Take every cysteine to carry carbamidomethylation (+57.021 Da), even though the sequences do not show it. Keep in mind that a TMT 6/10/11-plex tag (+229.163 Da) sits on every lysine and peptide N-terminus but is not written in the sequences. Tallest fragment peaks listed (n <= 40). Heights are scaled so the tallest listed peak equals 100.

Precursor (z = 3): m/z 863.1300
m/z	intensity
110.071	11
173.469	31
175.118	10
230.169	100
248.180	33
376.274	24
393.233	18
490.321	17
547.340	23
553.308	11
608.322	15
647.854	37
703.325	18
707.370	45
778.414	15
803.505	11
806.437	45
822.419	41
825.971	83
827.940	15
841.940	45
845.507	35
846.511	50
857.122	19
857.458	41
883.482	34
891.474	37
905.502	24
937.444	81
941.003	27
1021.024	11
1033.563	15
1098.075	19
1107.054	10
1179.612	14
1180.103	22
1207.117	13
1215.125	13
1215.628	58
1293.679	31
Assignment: YTNVDDKPYQVVCGNK
ID confidence: 99%
Chemical formula: C106[13C]12H186N25[15N]3O34S | Precursor error: -1.5 ppm | Bonds covered: 12 of 15 | Order not fixed by the main ion series: T2-N3, V4-D5, P8-Y9
Labelled peaks: 230.169: whole tag, 376.274: y1, 393.233: b1, 490.321: y2, 547.340: y3, 608.322: b3, 647.854: b7(2+), 707.370: y4, 806.437: y5, 822.419: b5, 825.971: y10(2+), 841.940: b10(2+), 857.122: p-H2O(3+), 857.458: p-NH3(3+), 883.482: y11(2+), 891.474: b11(2+), 905.502: y6, 937.444: b6, 941.003: b12(2+), 1021.024: b13(2+), 1033.563: y7, 1098.075: y15(2+), 1293.679: y9

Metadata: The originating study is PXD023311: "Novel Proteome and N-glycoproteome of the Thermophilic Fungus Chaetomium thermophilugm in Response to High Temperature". In terms of species, the sample is from Thermochaetoides thermophila. The sample: strain: CGMCC 3.17990; material: mycelium; medium: CCM medium; time: 3 days growth; temperature: 30, 50 and 55 °C mixed in one TMT set; fraction: 17. Peptides were produced with trypsin as the protease. Acquired on Q Exactive Plus with HCD.